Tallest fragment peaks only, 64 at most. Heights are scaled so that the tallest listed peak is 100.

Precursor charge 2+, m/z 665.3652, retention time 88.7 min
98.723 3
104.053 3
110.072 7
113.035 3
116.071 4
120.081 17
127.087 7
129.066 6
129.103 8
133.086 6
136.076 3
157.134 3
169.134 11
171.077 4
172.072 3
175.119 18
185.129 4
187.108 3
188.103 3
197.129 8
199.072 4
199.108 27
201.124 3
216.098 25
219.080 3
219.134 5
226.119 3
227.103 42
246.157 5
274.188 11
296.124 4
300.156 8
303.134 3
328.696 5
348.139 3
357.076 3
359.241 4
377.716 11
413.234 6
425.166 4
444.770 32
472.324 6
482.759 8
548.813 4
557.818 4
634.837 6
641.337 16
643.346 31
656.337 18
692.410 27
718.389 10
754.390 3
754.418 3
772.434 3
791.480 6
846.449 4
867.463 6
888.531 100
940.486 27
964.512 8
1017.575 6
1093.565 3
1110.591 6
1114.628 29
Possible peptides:
#1 TNPEPVGYILAR [very strong]
Mods: none
Elemental formula: C60H96N16O18
Error: +5.3 ppm
Backbone bonds with an ion: 9 of 11
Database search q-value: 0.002
Protein match: TNase-like domain-containing protein (NITINOP_0272, A0A0S4KPM7)
Position in protein: 88-99
Species: Candidatus Nitrospira
Observed mass: 1328.716 Da
Residues the ladder does not order: T1-N2, G7-Y8
Annotated peaks:
Imm-Y	136.076
internal-LA-CO	157.134
internal-PV-CO	169.134
y1	175.119
internal-LA	185.129
a2	188.103
internal-PV	197.129
b2-NH3	199.072
internal-PE-CO	199.108
b2	216.098
internal-PE	227.103
y2	246.157
b3-NH3	296.124
y3	359.241
b4-NH3	425.166
y8 2+	444.770
y4	472.324
y10-H2O 2+	548.813
y10 2+	557.818
y6	692.410
y7	791.480
y8	888.531
y9	1017.575
y10	1114.628

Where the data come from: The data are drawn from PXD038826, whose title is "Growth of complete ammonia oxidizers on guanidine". The analysed material came from Candidatus Nitrospira inopinata. For digestion, trypsin was used. Measured on Q Exactive HF (HCD).